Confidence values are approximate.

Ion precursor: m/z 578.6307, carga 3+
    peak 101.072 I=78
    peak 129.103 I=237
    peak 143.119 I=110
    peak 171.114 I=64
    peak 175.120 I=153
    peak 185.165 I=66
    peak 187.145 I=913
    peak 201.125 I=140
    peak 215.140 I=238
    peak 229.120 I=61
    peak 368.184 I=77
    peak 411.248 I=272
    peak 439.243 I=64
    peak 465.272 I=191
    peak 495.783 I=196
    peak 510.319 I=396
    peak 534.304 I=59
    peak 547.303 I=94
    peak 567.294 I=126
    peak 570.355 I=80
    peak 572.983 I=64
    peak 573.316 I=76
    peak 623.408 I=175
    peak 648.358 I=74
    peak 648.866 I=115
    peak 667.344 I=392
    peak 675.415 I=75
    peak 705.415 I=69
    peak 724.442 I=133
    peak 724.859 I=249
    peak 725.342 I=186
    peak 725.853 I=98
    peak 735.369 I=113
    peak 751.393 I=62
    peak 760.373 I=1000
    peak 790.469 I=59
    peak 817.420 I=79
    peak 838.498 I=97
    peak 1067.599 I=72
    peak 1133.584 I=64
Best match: TLADSAMDEVIAWRR
Match confidence: highly likely, 90%
Share of listed intensity explained: 49%
Bonds covered: 5 of 14
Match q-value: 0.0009
Source protein: N-acyl-L-amino acid amidohydrolase (DEACI_0801, A0A8S0X6S2)
Protein's organism: Acididesulfobacillus acetoxydans
Precursor neutral mass: 1732.870 Da
Residues the ladder does not order: T1-L2, S5-D8, E9-R14
Peak labels:
175.120: y1
187.145: a2
201.125: internal EV-28
215.140: b2
229.120: internal EV
465.272: y7^2
667.344: y11^2
724.859: y12^2
760.373: y13^2

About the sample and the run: Sampled organism(s): Acididesulfobacillus acetoxydans. For digestion, trypsin was used. Fragment spectra were generated by HCD and measured on Orbitrap Exploris 480.